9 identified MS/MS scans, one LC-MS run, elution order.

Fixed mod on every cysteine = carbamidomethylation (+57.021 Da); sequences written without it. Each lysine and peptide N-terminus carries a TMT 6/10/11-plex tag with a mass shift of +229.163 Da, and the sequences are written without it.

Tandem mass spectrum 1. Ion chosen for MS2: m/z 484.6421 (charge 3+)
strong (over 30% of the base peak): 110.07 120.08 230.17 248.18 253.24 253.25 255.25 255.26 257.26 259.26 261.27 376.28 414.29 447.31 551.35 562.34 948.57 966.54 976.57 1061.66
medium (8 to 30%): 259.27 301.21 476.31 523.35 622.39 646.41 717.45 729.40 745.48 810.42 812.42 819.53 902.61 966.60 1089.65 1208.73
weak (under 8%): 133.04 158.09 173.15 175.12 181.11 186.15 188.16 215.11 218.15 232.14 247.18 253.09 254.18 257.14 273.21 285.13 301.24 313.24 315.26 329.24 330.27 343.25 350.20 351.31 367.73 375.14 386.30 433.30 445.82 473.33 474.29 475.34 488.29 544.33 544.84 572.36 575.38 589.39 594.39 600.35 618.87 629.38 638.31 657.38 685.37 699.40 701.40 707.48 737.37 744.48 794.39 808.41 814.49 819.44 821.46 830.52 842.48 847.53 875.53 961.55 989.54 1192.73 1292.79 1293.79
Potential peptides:
#1 AIHALAGNVK - 99%
Matched intensity: 26%
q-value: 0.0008
Ion assignments:
m/z 376.28: y1 +K
m/z 475.34: y2 +V
m/z 589.39: y3 +N
m/z 646.41: y4 +G
m/z 717.45: y5 +A
m/z 830.52: y6 +L
m/z 301.21: b1 +A
m/z 414.29: b2 +I
m/z 551.35: b3 +H
m/z 622.39: b4 +A
m/z 572.36: y3-NH3
m/z 629.38: y4-NH3
m/z 273.21: a1
m/z 386.30: a2
m/z 523.35: a3
m/z 594.39: a4
m/z 110.07: immonium H
m/z 230.17: tag ion

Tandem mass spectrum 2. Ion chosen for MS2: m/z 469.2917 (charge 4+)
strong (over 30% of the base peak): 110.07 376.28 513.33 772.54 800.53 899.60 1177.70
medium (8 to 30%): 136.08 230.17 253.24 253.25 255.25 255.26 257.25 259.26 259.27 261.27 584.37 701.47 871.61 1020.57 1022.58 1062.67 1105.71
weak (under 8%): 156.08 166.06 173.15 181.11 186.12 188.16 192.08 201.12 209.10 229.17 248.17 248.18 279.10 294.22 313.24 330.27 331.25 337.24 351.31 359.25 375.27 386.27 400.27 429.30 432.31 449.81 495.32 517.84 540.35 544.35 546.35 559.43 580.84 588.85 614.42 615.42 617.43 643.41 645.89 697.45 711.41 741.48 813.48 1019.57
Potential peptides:
#1 KNVVYDIAHK - 99%
Matched intensity: 65%
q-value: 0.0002
Ion assignments:
m/z 376.28: y1 +K
m/z 513.33: y2 +H
m/z 584.37: y3 +A
m/z 697.45: y4 +I
m/z 294.22: b1²⁺ +K
m/z 701.47: b2 +N
m/z 800.53: b3 +V
m/z 899.60: b4 +V
m/z 1062.67: b5 +Y
m/z 1177.70: b6 +D
m/z 645.89: b7²⁺ +I
m/z 359.25: y1-NH3
m/z 495.32: y2-H2O
m/z 580.84: b6-NH3²⁺
m/z 559.43: a1
m/z 772.54: a3
m/z 871.61: a4
m/z 181.11: internal AH-CO
m/z 209.10: internal AH
m/z 279.10: internal YD
m/z 110.07: immonium H
m/z 136.08: immonium Y
m/z 230.17: tag ion

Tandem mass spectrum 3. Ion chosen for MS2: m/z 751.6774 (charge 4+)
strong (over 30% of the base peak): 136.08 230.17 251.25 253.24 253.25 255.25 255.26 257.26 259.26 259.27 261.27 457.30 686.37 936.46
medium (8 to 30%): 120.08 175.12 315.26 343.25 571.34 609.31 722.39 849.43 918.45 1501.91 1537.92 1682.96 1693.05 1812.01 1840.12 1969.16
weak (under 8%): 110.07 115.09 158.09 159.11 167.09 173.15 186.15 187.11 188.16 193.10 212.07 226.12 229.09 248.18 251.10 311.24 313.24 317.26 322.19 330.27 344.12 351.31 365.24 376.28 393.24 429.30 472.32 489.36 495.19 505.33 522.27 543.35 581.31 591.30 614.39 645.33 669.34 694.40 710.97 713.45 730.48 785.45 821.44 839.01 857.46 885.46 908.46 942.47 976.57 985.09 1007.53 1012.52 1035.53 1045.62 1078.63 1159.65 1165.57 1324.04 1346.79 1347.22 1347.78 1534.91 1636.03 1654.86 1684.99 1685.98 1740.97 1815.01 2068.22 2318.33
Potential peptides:
#1 LNNDYSVEFGSQYKKAALLR - 99%
Matched intensity: 41%
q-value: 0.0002
Ion assignments:
m/z 175.12: y1 +R
m/z 472.32: y4 +ALL
m/z 710.97: y8²⁺
m/z 1636.03: y10 +SQ
m/z 1693.05: y11 +G
m/z 1840.12: y12 +F
m/z 1969.16: y13 +E
m/z 985.09: y13²⁺
m/z 2068.22: y14 +V
m/z 2318.33: y16 +YS
m/z 343.25: b1 +L
m/z 457.30: b2 +N
m/z 571.34: b3 +N
m/z 686.37: b4 +D
m/z 849.43: b5 +Y
m/z 936.46: b6 +S
m/z 1035.53: b7 +V
m/z 158.09: y1-NH3
m/z 976.57: y13-NH3²⁺
m/z 669.34: b4-NH3
m/z 918.45: b6-H2O
m/z 315.26: a1
m/z 429.30: a2
m/z 821.44: a5
m/z 908.46: a6
m/z 1007.53: a7
m/z 344.12: internal NND
m/z 120.08: immonium F
m/z 136.08: immonium Y
m/z 230.17: tag ion

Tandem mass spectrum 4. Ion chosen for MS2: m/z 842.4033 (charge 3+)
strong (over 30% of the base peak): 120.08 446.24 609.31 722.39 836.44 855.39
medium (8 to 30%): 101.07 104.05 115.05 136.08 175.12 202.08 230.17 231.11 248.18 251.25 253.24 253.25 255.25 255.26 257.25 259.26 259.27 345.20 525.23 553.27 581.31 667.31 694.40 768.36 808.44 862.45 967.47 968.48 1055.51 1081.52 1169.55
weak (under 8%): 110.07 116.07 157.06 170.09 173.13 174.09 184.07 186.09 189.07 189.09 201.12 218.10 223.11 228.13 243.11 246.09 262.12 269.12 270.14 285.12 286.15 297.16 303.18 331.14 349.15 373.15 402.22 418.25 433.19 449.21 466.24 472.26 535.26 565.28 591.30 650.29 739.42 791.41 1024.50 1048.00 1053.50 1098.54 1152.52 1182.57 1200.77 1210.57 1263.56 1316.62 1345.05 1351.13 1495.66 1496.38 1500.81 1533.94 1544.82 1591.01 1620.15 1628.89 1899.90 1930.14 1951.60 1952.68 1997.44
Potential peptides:
#1 DTYINMGGQFNSLSTNSYQR - 99%
Matched intensity: 73%
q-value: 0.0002
Ion assignments:
m/z 175.12: y1 +R
m/z 303.18: y2 +Q
m/z 466.24: y3 +Y
m/z 553.27: y4 +S
m/z 667.31: y5 +N
m/z 768.36: y6 +T
m/z 855.39: y7 +S
m/z 968.48: y8 +L
m/z 1055.51: y9 +S
m/z 1169.55: y10 +N
m/z 1316.62: y11 +F
m/z 345.20: b1 +D
m/z 446.24: b2 +T
m/z 609.31: b3 +Y
m/z 722.39: b4 +I
m/z 836.44: b5 +N
m/z 967.47: b6 +M
m/z 1024.50: b7 +G
m/z 1081.52: b8 +G
m/z 286.15: y2-NH3
m/z 449.21: y3-NH3
m/z 535.26: y4-H2O
m/z 650.29: y5-NH3
m/z 1152.52: y10-NH3
m/z 591.30: b3-H2O
m/z 418.25: a2
m/z 581.31: a3
m/z 694.40: a4
m/z 808.44: a5
m/z 115.05: internal GG
m/z 173.13: internal SL-CO
m/z 174.09: internal NS-CO
m/z 184.07: internal NS-H2O
m/z 186.09: internal GQ
m/z 189.07: internal MG
m/z 189.09: internal ST
m/z 201.12: internal SL
m/z 202.08: internal NS
m/z 218.10: internal NM-CO
m/z 228.13: internal IN
m/z 243.11: internal GGQ
m/z 246.09: internal NM
m/z 262.12: internal FN
m/z 331.14: internal FNS-H2O
m/z 349.15: internal FNS
m/z 101.07: immonium Q
m/z 104.05: immonium M
m/z 120.08: immonium F
m/z 136.08: immonium Y
m/z 230.17: tag ion

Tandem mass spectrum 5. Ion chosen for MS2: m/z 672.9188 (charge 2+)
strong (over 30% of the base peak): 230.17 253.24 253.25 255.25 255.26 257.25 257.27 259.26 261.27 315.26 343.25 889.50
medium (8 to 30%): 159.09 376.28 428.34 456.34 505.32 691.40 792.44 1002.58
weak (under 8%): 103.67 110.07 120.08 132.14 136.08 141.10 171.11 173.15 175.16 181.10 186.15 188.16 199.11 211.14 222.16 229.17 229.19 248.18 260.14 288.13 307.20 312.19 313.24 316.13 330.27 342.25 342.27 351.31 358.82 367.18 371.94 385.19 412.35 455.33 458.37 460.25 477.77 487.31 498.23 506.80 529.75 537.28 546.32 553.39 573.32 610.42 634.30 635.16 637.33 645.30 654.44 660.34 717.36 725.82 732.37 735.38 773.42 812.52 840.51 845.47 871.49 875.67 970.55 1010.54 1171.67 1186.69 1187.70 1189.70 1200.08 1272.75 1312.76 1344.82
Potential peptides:
#1 LLPTWEK - 99%
Matched intensity: 43%
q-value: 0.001
Ion assignments:
m/z 376.28: y1 +K
m/z 505.32: y2 +E
m/z 691.40: y3 +W
m/z 792.44: y4 +T
m/z 889.50: y5 +P
m/z 1002.58: y6 +L
m/z 343.25: b1 +L
m/z 456.34: b2 +L
m/z 553.39: b3 +P
m/z 654.44: b4 +T
m/z 487.31: y2-H2O
m/z 871.49: y5-H2O
m/z 315.26: a1
m/z 428.34: a2
m/z 1344.82: prec
m/z 312.19: internal LPT
m/z 367.18: internal PTW-H2O
m/z 385.19: internal PTW
m/z 159.09: immonium W
m/z 230.17: tag ion

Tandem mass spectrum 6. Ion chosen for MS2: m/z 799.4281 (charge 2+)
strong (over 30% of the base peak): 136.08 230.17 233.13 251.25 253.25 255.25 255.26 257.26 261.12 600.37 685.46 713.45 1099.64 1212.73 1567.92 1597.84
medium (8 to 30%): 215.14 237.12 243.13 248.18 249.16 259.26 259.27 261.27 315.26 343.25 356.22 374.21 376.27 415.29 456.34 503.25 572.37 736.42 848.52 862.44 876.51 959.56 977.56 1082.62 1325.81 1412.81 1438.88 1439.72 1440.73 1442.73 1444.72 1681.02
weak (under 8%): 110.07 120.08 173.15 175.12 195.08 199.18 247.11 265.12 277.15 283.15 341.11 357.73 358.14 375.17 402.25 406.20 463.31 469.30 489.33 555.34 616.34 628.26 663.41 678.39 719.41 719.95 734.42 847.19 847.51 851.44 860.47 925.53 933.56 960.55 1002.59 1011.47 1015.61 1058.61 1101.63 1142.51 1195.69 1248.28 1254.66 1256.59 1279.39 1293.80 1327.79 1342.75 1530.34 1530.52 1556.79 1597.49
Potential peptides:
#1 LLMCDWSSK - 90%
Matched intensity: 13%
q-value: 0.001
Ion assignments:
m/z 376.27: y1 +K
m/z 463.31: y2 +S
m/z 736.42: y4 +WS
m/z 851.44: y5 +D
m/z 1011.47: y6 +C
m/z 1142.51: y7 +M
m/z 343.25: b1 +L
m/z 456.34: b2 +L
m/z 862.44: b5 +MCD
m/z 315.26: a1
m/z 1597.84: prec
m/z 230.17: tag ion

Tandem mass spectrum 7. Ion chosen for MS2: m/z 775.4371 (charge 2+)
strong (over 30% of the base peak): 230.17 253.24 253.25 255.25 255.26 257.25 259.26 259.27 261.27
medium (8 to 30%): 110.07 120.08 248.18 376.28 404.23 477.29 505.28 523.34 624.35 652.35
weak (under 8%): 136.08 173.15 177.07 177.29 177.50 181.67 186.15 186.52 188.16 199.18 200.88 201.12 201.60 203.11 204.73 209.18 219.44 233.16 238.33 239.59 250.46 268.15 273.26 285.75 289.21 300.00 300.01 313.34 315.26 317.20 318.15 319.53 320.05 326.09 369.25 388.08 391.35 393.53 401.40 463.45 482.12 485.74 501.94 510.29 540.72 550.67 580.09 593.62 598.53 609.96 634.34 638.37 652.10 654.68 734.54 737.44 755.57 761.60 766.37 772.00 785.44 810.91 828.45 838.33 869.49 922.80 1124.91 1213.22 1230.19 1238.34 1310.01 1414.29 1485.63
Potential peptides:
#1 SSTFLFDFK - 90%
Matched intensity: 22%
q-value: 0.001
Ion assignments:
m/z 376.28: y1 +K
m/z 523.34: y2 +F
m/z 638.37: y3 +D
m/z 785.44: y4 +F
m/z 317.20: b1 +S
m/z 404.23: b2 +S
m/z 505.28: b3 +T
m/z 652.35: b4 +F
m/z 634.34: b4-H2O
m/z 289.21: a1
m/z 477.29: a3
m/z 624.35: a4
m/z 120.08: immonium F
m/z 230.17: tag ion

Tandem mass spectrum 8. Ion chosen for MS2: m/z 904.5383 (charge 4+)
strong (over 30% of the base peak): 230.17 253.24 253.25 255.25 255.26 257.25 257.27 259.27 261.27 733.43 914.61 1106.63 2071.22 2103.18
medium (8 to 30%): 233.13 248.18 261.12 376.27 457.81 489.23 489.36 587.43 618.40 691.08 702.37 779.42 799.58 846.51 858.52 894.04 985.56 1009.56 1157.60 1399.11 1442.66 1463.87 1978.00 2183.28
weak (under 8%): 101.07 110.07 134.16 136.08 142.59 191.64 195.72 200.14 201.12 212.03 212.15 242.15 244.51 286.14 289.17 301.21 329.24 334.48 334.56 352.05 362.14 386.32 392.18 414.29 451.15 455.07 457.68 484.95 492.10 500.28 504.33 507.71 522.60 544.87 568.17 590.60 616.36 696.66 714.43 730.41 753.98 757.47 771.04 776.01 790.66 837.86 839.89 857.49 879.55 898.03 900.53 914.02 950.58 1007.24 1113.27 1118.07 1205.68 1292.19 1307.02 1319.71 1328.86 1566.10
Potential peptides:
#1 KVINGKPSMAAIGDLQVVPYLDELK - 90%
Matched intensity: 25%
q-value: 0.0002
Ion assignments:
m/z 376.27: y1 +K
m/z 489.36: y2 +L
m/z 618.40: y3 +E
m/z 733.43: y4 +D
m/z 846.51: y5 +L
m/z 1009.56: y6 +Y
m/z 1106.63: y7 +P
m/z 1205.68: y8 +V
m/z 587.43: b1 +K
m/z 799.58: b3 +VI
m/z 242.15: internal AIG
m/z 286.14: internal IGD
m/z 392.18: internal YLD
m/z 489.23: internal PYLD
m/z 101.07: immonium Q
m/z 136.08: immonium Y
m/z 230.17: tag ion

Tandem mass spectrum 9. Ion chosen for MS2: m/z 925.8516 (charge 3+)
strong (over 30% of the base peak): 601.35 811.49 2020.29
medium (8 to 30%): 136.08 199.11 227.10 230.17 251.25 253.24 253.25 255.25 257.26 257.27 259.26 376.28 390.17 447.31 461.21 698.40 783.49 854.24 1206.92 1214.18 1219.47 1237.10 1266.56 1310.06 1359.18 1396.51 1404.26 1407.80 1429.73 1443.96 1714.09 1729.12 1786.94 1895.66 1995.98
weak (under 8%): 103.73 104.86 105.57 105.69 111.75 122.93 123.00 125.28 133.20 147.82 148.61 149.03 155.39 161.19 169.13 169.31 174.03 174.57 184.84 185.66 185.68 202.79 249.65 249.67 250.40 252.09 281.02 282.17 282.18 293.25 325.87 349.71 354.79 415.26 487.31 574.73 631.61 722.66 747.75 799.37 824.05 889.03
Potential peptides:
#1 GLSNPLPEYAASLLMSDLNIAK - 90%
Matched intensity: 37%
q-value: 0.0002
Ion assignments:
m/z 376.28: y1 +K
m/z 447.31: y2 +A
m/z 487.31: b3 +GLS
m/z 601.35: b4 +N
m/z 698.40: b5 +P
m/z 811.49: b6 +L
m/z 783.49: a6
m/z 390.17: internal PEY
m/z 461.21: internal PEYA
m/z 136.08: immonium Y
m/z 230.17: tag ion

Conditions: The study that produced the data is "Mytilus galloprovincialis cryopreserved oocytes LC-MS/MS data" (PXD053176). The specimen is from Mytilus galloprovincialis. The proteins were cleaved with trypsin. Note that the instrument was LTQ Orbitrap Elite.